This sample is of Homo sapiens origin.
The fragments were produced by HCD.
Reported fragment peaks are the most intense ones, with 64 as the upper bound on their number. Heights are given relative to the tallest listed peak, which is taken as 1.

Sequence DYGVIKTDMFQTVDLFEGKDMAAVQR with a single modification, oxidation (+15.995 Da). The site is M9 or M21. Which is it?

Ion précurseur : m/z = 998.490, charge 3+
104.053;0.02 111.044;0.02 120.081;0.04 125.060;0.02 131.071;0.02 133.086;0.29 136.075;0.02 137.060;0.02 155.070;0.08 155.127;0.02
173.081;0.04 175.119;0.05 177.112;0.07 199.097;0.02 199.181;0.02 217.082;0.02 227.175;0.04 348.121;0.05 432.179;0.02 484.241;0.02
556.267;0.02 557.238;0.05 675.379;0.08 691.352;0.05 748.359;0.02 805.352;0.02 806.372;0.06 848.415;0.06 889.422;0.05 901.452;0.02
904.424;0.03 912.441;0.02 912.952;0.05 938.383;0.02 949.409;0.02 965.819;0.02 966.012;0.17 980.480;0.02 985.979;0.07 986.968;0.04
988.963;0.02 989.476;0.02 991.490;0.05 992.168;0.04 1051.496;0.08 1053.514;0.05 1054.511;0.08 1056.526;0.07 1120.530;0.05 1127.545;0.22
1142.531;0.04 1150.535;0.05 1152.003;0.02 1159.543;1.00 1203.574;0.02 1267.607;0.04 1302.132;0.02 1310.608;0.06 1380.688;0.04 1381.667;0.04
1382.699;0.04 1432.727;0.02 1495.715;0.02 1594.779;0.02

So it is M21: DYGVIKTDMFQTVDLFEGKDM[Oxidation]AAVQR. Supporting ion data: y15^2 at 848.415, y17^2 at 985.979 and y9 at 991.490. Fit: M21, not M9.

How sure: 0.99
Assigned peaks: M immonium 104.053; F immonium 120.081; Y immonium 136.075; y1 175.119; internal-TD 217.082; internal-TDM 348.121; y6 691.352; y13^2 748.359; y7 806.372; y15^2 848.415; y16^2 912.441; y17^2 985.979; y9 991.490; y18^2 1051.496; y10 1120.530; y20-18^2 1150.535; y20^2 1159.543; y11 1267.607; y12 1380.688; y13 1495.715; y14 1594.779